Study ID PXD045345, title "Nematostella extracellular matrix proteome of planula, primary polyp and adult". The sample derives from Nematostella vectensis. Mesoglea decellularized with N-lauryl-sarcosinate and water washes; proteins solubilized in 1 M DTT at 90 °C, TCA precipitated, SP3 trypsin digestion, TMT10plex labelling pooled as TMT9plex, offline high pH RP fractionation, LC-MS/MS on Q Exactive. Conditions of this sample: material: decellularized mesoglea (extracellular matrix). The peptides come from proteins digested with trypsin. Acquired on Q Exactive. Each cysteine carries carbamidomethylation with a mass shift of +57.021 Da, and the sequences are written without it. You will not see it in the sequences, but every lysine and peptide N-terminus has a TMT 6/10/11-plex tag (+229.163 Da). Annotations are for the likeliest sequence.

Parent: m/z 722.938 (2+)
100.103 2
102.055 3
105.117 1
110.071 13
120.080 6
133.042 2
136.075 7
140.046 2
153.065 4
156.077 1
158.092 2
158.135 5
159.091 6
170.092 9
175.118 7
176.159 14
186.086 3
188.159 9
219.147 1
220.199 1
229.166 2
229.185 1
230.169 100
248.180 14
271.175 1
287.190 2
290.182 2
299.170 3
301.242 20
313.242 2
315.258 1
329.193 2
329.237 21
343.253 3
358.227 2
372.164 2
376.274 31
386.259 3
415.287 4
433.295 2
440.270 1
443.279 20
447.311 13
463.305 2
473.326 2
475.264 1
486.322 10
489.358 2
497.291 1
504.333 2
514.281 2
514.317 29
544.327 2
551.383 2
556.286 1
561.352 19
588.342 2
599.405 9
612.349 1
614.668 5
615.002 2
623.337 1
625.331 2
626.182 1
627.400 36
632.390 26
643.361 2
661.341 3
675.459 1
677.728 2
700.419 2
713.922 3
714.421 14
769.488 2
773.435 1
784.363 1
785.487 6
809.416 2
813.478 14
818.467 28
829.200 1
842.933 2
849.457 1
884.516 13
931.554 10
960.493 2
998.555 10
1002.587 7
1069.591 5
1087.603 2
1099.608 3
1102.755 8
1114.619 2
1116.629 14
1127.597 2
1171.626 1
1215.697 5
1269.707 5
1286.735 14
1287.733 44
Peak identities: 376.274 -> y1+; 447.311 -> y2+; 561.352 -> y3+; 632.390 -> y4+; 818.467 -> y5+; 931.554 -> y6+; 1002.587 -> y7+; 1116.629 -> y8+; 329.237 -> b1+; 443.279 -> b2+; 514.317 -> b3+; 627.400 -> b4+; 813.478 -> b5+; 884.516 -> b6+; 998.555 -> b7+; 1069.591 -> b8+; 544.327 -> y3-NH3+; 1099.608 -> y8-NH3+; 497.291 -> b3-NH3+; 301.242 -> a1+; 415.287 -> a2+; 486.322 -> a3+; 599.405 -> a4+; 785.487 -> a5+; 713.922 -> parent-H2O++; 714.421 -> parent-NH3++; 158.092 -> int(NA-CO); 186.086 -> int(NA); 299.170 -> int(NAL); 372.164 -> int(WAN); 159.091 -> imm(W); 230.169 -> tag ion
Likeliest peptide: VNALWANAK
ID confidence: almost certain, 99%
Modifications: only the fixed ones | Monoisotopic mass: 1443.8604 Da | Bonds covered: 8 of 8 | Protein match: E3 UFM1-protein ligase 1 homolog (v1g184952, A7S2N8) | Organism: Nematostella vectensis | Observed mass: 1443.861 Da | Stretches of unproven order: none